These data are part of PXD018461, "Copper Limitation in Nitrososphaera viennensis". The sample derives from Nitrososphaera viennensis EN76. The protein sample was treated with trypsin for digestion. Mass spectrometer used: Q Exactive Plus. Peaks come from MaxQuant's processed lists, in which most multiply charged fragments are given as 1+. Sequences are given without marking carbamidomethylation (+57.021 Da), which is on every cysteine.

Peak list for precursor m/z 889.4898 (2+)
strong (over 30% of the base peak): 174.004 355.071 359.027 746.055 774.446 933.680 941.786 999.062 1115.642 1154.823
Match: STLTM[Oxidation]IVIEGQGEKKK
Conf.: uncertain, 60%
Measured neutral mass: 1776.965 Da
Ion assignments: 774.446 [y7]; 1115.642 [y10]